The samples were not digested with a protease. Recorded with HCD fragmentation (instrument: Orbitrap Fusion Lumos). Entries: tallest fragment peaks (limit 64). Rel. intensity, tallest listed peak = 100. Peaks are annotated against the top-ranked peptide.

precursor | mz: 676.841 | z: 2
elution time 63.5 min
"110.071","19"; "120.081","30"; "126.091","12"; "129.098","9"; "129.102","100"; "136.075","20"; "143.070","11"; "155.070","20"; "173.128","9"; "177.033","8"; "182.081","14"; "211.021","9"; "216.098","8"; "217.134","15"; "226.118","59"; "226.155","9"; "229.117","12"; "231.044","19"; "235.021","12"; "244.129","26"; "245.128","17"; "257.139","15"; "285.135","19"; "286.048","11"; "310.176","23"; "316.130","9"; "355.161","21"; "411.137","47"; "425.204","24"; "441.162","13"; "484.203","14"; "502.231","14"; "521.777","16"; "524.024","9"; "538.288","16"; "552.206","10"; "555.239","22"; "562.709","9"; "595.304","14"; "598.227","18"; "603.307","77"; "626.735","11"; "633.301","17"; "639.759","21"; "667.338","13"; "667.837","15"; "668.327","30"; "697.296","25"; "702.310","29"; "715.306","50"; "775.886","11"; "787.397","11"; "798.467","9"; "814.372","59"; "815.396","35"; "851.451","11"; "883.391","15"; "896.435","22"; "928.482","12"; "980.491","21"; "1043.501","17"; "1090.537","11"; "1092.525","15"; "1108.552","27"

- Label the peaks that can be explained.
  182.081 is y1 +Y | 310.176 is y2 +K | 425.204 is y3 +D | 538.288 is y4 +I | 851.451 is y7 +EAI | 980.491 is y8 +E | 1108.552 is y9 +Q | 603.307 is y10^2 +P | 245.128 is b2 +FP | 502.231 is b4 +QE | 702.310 is b6 +EA | 815.396 is b7 +I | 928.482 is b8 +I | 1043.501 is b9 +D | 1090.537 is y9-H2O | 217.134 is a2 | 787.397 is a7 | 667.837 is precursor-H2O^2 | 668.327 is precursor-NH3^2 | 355.161 is int PQE | 484.203 is int PQEE | 555.239 is int PQEEA | 120.081 is imm F | 136.075 is imm Y

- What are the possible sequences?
  FPQEEAIIDKY, high, 99%

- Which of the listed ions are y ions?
  y1, y2, y3, y4, y7, y8, y9 and y10.

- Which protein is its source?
  All-trans-retinol 13,14-reductase (RETSAT, Q6NUM9), residues 184 to 194.

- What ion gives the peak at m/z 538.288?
  m/z 538.288 represents y4, namely the last 4 residues (IDKY), charge 1+.